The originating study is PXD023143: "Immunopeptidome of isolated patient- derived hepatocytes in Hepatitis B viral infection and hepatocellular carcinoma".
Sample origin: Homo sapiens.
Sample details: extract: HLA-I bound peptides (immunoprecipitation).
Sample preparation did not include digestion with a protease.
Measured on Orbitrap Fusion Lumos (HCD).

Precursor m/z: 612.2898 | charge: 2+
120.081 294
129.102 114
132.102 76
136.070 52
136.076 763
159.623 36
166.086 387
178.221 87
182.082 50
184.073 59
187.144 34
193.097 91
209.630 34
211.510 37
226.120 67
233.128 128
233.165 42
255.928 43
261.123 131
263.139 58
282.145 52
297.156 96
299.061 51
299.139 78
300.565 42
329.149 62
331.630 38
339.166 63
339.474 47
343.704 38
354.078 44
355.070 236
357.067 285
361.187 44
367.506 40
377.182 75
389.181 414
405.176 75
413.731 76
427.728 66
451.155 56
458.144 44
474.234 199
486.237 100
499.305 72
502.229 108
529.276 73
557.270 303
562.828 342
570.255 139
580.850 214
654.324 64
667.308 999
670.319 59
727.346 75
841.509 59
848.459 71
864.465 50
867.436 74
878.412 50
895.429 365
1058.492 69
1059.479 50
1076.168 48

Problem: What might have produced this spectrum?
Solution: PYQPAPPSGYF
How sure: 0.99
Other candidates: n/a

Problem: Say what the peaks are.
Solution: 166.09 (y1 +F); 329.15 (y2 +Y); 570.26 (y5 +PSG); 667.31 (y6 +P); 261.12 (b2 +PY); 389.18 (b3 +Q); 486.24 (b4 +P); 557.27 (b5 +A); 654.32 (b6 +P); 895.43 (b9 +PSG); 1058.49 (b10 +Y); 878.41 (b9-NH3); 233.13 (a2); 361.19 (a3); 529.28 (a5); 867.44 (a9); 226.12 (int. QP); 282.15 (int. PPS); 297.16 (int. QPA); 339.17 (int. PPSG); 405.18 (int. PSGY); 502.23 (int. PPSGY); 120.08 (Imm-F); 136.08 (Imm-Y)

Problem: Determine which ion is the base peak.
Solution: The annotation at m/z 667.308 is y6, which stands for the last 6 residues (PPSGYF), charge 1+.

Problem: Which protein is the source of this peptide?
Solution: Polyadenylate-binding protein 1 (PABPC1, P11940), residues 399 to 409.